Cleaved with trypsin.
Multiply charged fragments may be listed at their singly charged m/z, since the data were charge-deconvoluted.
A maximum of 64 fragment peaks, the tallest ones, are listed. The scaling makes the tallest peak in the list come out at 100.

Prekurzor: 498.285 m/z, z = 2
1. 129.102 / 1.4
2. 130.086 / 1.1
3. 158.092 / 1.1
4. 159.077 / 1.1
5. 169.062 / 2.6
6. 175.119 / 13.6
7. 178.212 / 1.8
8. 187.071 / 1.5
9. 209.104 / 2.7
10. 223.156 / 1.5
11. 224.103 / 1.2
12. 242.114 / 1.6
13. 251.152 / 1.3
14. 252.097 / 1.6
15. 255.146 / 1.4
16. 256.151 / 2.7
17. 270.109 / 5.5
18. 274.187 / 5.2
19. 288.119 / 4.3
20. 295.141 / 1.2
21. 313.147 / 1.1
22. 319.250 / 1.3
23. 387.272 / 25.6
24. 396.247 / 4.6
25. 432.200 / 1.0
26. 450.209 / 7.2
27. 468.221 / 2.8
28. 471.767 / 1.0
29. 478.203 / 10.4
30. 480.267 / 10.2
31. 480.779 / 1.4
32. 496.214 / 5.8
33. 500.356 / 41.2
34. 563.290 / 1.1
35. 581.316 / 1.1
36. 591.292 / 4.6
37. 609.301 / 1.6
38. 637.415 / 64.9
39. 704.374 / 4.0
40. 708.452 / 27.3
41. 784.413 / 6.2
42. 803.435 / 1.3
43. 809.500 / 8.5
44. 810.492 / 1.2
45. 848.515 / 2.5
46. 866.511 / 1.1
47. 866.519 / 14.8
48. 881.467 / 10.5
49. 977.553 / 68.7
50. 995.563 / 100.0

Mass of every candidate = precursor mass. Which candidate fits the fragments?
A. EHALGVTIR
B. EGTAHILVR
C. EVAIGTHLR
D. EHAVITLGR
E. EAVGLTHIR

The answer is B.

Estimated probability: 0.99
Peak assignments: y1-NH3 at 158.09, a2 at 159.08, b2-H2O at 169.06, y1 at 175.12, b2 at 187.07, int. AH at 209.10, int. HI-CO at 223.16, int. HI at 251.15, b3-H2O at 270.11, y2 at 274.19, b3 at 288.12, y3 at 387.27, y7-H2O^2 at 396.25, a5 at 468.22, b5-H2O at 478.20, b5 at 496.21, y4 at 500.36, b6-H2O at 591.29, b6 at 609.30, y5 at 637.42, b7-H2O at 704.37, y6 at 708.45, b8-H2O at 803.44, y7 at 809.50, y8-H2O at 848.52, y8 at 866.52, p at 995.56